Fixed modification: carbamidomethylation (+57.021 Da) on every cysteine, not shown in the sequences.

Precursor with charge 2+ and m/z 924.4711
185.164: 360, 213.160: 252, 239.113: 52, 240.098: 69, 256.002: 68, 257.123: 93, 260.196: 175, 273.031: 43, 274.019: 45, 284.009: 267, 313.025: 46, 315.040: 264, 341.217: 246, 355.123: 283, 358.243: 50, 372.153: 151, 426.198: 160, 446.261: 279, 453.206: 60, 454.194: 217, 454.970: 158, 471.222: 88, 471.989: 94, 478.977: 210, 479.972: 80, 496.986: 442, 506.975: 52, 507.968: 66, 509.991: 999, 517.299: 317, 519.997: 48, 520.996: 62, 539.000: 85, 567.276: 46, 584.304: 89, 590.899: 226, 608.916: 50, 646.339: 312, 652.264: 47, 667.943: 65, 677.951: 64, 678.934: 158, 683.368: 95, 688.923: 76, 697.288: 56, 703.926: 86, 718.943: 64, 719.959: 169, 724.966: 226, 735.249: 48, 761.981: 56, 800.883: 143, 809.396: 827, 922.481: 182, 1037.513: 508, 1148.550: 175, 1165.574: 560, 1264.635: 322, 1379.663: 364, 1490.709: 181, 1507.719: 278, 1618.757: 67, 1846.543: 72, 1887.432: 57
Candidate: LVQQDVQDLYEAGELK
Conf.: confident, 99%
Molecular formula: C81H130N20O29
Calculated monoisotopic mass: 1846.9313 Da
Bonds covered: 12 of 15
From protein: Annexin A6 (ANXA6, P08133)
Residues: 176-191
Taxon: Homo sapiens
Neutral mass: 1846.928 Da
Residues whose order the peaks leave open: L1-V2, G13-E14, L15-K16
Peak labels:
a2 185.164
b2 213.160
int. QQ 257.123
y2 260.196
b3 341.217
int. QQD 372.153
y4 446.261
y5 517.299
b5-17 567.276
b5 584.304
y6 646.339
b6 683.368
y7 809.396
y8 922.481
y9 1037.513
y10-17 1148.550
y10 1165.574
y11 1264.635
y12 1379.663
y13-17 1490.709
y13 1507.719
y14-17 1618.757

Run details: Species: Homo sapiens. Frag. method: HCD.